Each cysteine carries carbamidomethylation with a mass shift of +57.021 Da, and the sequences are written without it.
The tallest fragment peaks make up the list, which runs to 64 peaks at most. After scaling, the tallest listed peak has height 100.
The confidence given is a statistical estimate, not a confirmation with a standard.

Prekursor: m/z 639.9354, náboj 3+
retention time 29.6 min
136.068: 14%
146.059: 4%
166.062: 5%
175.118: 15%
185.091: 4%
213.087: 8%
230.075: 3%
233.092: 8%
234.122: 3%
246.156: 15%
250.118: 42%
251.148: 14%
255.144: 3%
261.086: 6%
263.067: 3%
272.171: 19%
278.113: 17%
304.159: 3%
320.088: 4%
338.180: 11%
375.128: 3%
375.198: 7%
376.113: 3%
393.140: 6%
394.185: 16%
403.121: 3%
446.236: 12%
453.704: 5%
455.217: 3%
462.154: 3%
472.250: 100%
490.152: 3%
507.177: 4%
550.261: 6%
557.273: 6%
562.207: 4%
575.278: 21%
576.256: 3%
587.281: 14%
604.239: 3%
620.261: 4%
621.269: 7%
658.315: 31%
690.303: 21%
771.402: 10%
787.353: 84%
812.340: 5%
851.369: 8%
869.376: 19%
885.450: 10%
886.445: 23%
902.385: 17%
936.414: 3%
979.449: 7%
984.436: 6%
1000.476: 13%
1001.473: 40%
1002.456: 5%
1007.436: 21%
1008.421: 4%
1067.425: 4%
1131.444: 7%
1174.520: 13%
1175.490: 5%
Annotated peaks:
y1 +R	175.118
y2 +E	304.159
y3 +A	375.198
y4 +A	446.236
y5 +E	575.278
y6 +D	690.303
y7 +P	787.353
y7(2+)	394.185
y8 +D	902.385
b2 +IH	251.148
b3 +S	338.180
b5 +PD	550.261
b8 +FDG	869.376
b10 +M[Oxidation]D	1131.444
y5-H2O	557.273
b8-H2O	851.369
DGM[Oxidation] internal	320.088
Top hit: IHSPDFDGM[Oxidation]DPDEAAER, probability 0.99
Formula: C79H116N22O32S | Intensity explained: 34% | Bonds covered: 12 of 16 | Protein: 6-phosphofructo-2-kinase domain-containing protein (SMACR_03247, A0A8S9A1F6) | Position in protein: 192-208 | Organism: Sordaria macrospora | Observed mass: 1916.784 Da | Order taken from the database: I1-H2, P4-D5, F6-G8
Likely interfering peptide: NYDNLADPEAR [z=2] - y2 246.156, b2 278.113, b3 393.140, y4 472.250, y5 587.281, y6 658.315, y7 771.402

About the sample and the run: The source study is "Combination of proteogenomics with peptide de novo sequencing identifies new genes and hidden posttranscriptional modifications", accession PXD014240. Sample: Sordaria macrospora. Sample details: strain: R19027 (wild type); genotype: wild type; genome: PRJNA391581; material: mycelium; time: 7 days; medium: BMM liquid medium; method: trypsin digestion, pH 8. Proteolysis: trypsin.